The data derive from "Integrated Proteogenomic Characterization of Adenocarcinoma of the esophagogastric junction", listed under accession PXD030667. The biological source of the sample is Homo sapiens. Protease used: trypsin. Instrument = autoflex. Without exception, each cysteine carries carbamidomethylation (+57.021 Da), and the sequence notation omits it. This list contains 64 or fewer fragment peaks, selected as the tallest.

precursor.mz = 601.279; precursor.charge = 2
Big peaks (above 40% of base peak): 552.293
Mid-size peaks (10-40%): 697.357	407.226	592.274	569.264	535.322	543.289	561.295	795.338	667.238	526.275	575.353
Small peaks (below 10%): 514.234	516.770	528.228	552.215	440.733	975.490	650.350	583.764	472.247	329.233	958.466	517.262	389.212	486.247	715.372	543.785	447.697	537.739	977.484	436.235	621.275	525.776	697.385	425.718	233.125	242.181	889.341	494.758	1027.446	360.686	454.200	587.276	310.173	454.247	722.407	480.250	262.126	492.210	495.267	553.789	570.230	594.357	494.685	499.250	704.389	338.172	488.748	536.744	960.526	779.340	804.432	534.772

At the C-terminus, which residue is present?
Residue: lysine (K).

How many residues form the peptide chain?
It contains 9 residues.

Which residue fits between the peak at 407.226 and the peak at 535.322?
For a gap of 128.096, the match is lysine (K), with residue mass 128.095.

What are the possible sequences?
RS(+79.97)LDDKPYK
Assignment confidence: 99%

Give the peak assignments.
[(310.17, "y2"), (407.23, "y3"), (535.32, "y4"), (650.35, "y5"), (552.22, "b4"), (667.24, "b5"), (795.34, "b6"), (528.23, "b8²⁺"), (1027.45, "y8-H2O"), (514.23, "y8-H2O²⁺"), (454.25, "b4-H3PO4"), (569.26, "b5-H3PO4"), (697.36, "b6-H3PO4"), (552.29, "precursor-H3PO4²⁺"), (592.27, "precursor-H2O²⁺")]

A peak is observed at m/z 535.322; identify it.
Assignment for m/z 535.322: y4, i.e. the last 4 residues (KPYK), charge 1+.

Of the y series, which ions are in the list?
y2, y3, y4 and y5.

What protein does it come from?
Zinc finger protein 22 (ZNF22, P17026), residues 48 to 56.